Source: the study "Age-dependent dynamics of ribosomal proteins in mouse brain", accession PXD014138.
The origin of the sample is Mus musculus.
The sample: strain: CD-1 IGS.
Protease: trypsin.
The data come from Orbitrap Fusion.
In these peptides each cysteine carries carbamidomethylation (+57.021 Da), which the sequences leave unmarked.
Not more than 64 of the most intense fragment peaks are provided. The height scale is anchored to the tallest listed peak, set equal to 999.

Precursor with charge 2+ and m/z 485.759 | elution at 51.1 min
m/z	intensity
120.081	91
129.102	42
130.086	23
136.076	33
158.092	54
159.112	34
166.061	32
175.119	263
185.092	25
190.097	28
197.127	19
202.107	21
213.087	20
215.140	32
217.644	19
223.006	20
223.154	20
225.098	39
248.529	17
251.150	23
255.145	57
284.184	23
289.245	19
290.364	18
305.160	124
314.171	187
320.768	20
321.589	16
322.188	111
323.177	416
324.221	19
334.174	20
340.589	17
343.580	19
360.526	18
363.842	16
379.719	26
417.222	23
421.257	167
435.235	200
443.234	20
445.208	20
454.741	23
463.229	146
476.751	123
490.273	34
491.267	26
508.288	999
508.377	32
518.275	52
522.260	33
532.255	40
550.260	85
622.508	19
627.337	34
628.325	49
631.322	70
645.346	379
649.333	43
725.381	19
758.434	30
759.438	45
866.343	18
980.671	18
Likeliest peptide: (-17.03)-QTIHSVFR
Posterior probability: 99%
Could also be: none in contention
PTMs: cyclisation to pyroglutamate on the N-terminus; Cleavages seen: 6 of 7; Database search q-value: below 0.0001; Protein: ATP-binding cassette sub-family D member 3 (Abcd3, P55096); Location: 290-297; Measured neutral mass: 969.503 Da; Order not fixed by the main ion series: Q1-T2
Peak labels: 120.08 immonium F, 158.09 y(1)-17, 175.12 y(1), 185.09 a(2), 197.13 internal-TI-18, 213.09 b(2), 215.14 internal-TI, 223.15 internal-IH-28, 225.10 internal-HS, 251.15 internal-IH, 305.16 y(2)-17, 314.17 y(5)-18(2+), 322.19 y(2), 323.18 y(5)(2+), 334.17 internal-SVF, 379.72 y(6)(2+), 421.26 y(3), 435.24 a(4), 463.23 b(4), 476.75 prec-18(2+), 490.27 y(4)-18, 491.27 y(4)-17, 508.29 y(4), 532.26 b(5)-18, 550.26 b(5), 627.34 y(5)-18, 628.33 y(5)-17, 631.32 b(6)-18, 645.35 y(5), 649.33 b(6), 758.43 y(6)